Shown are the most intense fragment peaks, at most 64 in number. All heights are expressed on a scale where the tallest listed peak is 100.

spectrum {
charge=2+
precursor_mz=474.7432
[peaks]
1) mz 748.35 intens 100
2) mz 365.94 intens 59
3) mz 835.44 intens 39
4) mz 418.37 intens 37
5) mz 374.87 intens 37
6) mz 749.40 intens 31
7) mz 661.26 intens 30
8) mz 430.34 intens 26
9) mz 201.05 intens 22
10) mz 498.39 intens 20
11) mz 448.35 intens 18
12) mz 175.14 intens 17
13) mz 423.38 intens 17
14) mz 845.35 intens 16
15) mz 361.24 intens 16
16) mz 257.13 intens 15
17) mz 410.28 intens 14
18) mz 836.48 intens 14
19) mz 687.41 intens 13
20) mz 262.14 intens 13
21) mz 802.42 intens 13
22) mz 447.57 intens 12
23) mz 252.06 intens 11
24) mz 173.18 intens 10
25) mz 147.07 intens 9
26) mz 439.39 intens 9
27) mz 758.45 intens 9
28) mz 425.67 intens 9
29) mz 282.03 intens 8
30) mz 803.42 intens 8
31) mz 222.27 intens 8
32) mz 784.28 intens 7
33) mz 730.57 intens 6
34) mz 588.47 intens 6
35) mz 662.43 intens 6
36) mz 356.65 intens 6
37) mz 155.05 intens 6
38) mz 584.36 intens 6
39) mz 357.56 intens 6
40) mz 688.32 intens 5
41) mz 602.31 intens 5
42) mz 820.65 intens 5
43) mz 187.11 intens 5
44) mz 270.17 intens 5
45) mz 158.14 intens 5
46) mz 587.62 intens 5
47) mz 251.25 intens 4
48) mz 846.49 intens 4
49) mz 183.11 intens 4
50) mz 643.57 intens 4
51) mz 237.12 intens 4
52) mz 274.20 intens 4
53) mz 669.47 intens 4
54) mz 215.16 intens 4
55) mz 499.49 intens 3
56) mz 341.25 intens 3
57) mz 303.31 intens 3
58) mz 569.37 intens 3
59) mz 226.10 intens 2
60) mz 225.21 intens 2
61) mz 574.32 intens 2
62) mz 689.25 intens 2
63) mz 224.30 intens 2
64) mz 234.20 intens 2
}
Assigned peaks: 147.07 -> y1 | 262.14 -> y2 | 361.24 -> y3 | 498.39 -> y4 | 661.26 -> y5 | 748.35 -> y6 | 374.87 -> y6++ | 835.44 -> y7 | 418.37 -> y7++ | 201.05 -> b2 | 687.41 -> b6 | 802.42 -> b7 | 365.94 -> y6-H2O++ | 183.11 -> b2-H2O | 270.17 -> b3-H2O | 784.28 -> b7-H2O | 173.18 -> a2 | 499.49 -> y4 M+1 | 662.43 -> y5 M+1 | 688.32 -> b6 M+1 | 749.40 -> y6 M+1 | 803.42 -> b7 M+1 | 836.48 -> y7 M+1
Best hit: LSSYHVDK
Assignment confidence: firm, 99%
Could also be: -
Formula: C42H65N11O14 | Calculated monoisotopic mass: 947.4712 Da | Mass error: +0.6 ppm | Matched intensity: 63% | Backbone bonds with an ion: 7 of 7 | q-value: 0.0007 | Organism: Bacillus subtilis | Observed mass: 947.472 Da | Order not fixed by the main ion series: none

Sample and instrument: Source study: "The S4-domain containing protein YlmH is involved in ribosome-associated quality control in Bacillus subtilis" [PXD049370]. The analysed material came from Bacillus subtilis subsp. subtilis str. 168. The study looks for new ribosome rescue factors in Bacillus subtilis and identifies YlmH as a ribosome-associated quality control factor. Proteomics of anti-FLAG pull-downs (YlmH-FLAG, other tagged proteins and an untagged control) confirmed that YlmH co-purifies with 50S ribosomal subunit proteins. Sample details: strain: 168; material: cells; medium: LB; extract: anti-FLAG affinity pull-down, in-gel tryptic digest. Enzyme used for proteolysis: trypsin. The spectra were recorded on Q Exactive Plus. Fragment tolerance: 0.5 m/z.